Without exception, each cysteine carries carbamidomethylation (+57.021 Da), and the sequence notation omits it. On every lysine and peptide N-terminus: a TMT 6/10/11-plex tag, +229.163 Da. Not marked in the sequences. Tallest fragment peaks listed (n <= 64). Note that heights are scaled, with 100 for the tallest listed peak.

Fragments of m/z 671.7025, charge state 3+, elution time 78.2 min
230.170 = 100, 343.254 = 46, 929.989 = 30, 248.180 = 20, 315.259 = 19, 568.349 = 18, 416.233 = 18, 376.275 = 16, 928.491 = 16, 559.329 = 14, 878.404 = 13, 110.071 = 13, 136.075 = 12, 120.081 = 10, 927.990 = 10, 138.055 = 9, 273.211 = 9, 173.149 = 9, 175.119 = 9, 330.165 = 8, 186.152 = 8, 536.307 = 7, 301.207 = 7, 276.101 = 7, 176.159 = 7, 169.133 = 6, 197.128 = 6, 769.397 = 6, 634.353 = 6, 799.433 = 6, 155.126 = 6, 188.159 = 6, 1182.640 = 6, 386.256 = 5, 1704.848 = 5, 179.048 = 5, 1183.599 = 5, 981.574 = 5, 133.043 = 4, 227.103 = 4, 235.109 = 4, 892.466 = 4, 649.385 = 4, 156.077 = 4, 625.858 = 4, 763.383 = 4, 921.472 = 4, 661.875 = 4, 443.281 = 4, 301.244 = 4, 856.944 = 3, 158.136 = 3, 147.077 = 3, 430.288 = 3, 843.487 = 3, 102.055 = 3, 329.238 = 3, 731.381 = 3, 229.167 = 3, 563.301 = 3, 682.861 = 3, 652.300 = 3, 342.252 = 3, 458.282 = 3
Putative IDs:
1) ADFAEDKEICK (almost certain)
Mods: only the fixed ones | Calculated mass: 2012.0857 Da | Mass error: -0.0 ppm | Matched intensity: 39% | Organism: Equus caballus | Peptide ends: one end was not made by the enzyme | Order not fixed by the main ion series: A4-E5, K7-E8
Fragment assignments: {"102.055": "imm E", "120.081": "imm F", "133.043": "imm C(cam)", "230.170": "intact tag", "273.211": "a1", "301.207": "b1", "376.275": "y1", "416.233": "b2", "536.307": "y2", "563.301": "b3", "568.349": "y5(2+)", "625.858": "y6(2+)", "649.385": "y3", "682.861": "b8(2+)", "763.383": "b5", "799.433": "y9(2+)", "856.944": "y10(2+)", "878.404": "b6"}

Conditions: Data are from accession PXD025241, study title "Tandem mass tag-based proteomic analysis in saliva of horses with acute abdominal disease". Origin (species): Equus caballus. Experimental condition: material: saliva; mixed conditions: acute abdominal disease and healthy horses with pooled internal standard. Digestion of the proteins employed trypsin. Tandem mass spectra were obtained on Q Exactive Plus.